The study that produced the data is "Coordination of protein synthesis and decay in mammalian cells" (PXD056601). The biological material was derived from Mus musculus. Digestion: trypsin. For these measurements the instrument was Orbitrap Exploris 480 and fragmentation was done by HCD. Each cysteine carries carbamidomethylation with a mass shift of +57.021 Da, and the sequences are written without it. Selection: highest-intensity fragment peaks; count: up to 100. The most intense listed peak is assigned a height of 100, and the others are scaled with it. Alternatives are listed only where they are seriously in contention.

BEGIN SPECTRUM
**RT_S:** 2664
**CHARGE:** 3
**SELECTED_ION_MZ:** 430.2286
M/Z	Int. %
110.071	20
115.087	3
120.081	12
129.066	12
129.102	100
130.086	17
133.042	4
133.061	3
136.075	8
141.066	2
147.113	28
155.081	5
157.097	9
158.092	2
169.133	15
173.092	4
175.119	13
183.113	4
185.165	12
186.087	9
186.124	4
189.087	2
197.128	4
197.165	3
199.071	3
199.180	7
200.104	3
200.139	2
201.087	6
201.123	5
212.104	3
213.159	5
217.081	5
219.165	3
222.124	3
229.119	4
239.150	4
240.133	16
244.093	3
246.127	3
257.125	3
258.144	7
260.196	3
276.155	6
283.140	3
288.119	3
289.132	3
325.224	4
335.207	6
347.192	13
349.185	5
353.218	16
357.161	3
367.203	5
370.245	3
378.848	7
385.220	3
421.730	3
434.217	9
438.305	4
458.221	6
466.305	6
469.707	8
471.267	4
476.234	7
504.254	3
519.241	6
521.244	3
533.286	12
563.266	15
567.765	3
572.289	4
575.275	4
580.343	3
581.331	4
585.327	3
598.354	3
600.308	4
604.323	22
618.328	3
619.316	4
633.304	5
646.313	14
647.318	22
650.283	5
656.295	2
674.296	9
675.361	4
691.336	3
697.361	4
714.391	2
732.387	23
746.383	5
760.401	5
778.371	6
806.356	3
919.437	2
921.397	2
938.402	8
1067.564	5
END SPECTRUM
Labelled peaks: 147.11 [y1], 276.16 [y2], 347.19 [y3], 476.23 [y4], 563.27 [y5], 806.36 [y7], 919.44 [y8], 370.25 [b3], 598.35 [b5], 129.10 [y1-H2O], 130.09 [y1-NH3], 258.14 [y2-H2O], 458.22 [y4-H2O], 674.30 [y6-NH3], 239.15 [b2-H2O], 240.13 [b2-NH3], 120.08 [b2-H2O(2+)], 353.22 [b3-NH3], 466.31 [b4-NH3], 580.34 [b5-H2O], 581.33 [b5-NH3], 288.12 [int SEA]
Assignment: QKILDQSEAEK (99%)
Chemical formula: C54H93N15O21; Precursor error: -2.4 ppm; Explained intensity: 38%; Cleavages seen: 8 of 10; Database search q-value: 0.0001; Source protein: Major vault protein (Mvp, Q9EQK5); Taxon: Mus musculus; Order not fixed by the main ion series: Q1-I3